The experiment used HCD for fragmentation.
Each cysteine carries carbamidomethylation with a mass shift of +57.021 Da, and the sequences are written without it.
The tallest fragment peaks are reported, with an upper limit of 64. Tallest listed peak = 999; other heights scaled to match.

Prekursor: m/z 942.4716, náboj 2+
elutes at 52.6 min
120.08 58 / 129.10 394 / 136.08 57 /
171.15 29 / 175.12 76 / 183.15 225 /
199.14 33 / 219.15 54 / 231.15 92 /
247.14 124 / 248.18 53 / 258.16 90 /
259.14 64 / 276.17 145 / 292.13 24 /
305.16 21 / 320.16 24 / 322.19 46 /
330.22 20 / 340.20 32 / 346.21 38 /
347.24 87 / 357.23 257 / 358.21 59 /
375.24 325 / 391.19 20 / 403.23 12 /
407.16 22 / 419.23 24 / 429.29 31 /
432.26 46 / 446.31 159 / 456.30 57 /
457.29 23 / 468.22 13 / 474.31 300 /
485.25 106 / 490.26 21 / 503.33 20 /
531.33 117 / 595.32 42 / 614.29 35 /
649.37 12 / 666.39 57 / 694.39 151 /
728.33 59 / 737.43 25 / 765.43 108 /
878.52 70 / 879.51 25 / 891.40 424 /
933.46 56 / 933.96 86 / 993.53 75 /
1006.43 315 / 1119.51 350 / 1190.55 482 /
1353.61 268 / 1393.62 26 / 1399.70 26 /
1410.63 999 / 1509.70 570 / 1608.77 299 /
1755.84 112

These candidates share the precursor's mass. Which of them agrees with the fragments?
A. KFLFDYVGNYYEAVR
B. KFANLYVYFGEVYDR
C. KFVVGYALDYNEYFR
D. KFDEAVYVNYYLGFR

The peptide is KFVVGYALDYNEYFR (C). Matching the b and y ions to the spectrum gives 4 for A, 4 for B, 23 for C and 6 for D.

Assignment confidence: 99%
Marked peaks: 120.08 = immonium F, 136.08 = immonium Y, 171.15 = VV-CO internal, 175.12 = y_1, 199.14 = VV internal, 219.15 = FV-CO internal, 247.14 = FV internal, 248.18 = a_2, 258.16 = b_2-H2O, 259.14 = b_2-NH3, 276.17 = b_2, 292.13 = GYA internal, 305.16 = y_2-NH3, 320.16 = VGY internal, 322.19 = y_2, 346.21 = FVV internal, 347.24 = a_3, 357.23 = b_3-H2O, 358.21 = b_3-NH3, 375.24 = b_3, 403.23 = FVVG internal, 407.16 = YNE internal, 419.23 = VVGY internal, 446.31 = a_4, 456.30 = b_4-H2O, 468.22 = y_3-NH3, 474.31 = b_4, 485.25 = y_3, 503.33 = a_5, 531.33 = b_5, 614.29 = y_4, 694.39 = b_6, 728.33 = y_5, 737.43 = a_7, 765.43 = b_7, 878.52 = b_8, 891.40 = y_6, 933.46 = precursor-H2O²⁺, 933.96 = precursor-NH3²⁺, 993.53 = b_9, 1006.43 = y_7, 1119.51 = y_8, 1190.55 = y_9, 1353.61 = y_10, 1393.62 = y_11-NH3, 1399.70 = b_12, 1410.63 = y_11, 1509.70 = y_12, 1608.77 = y_13, 1755.84 = y_14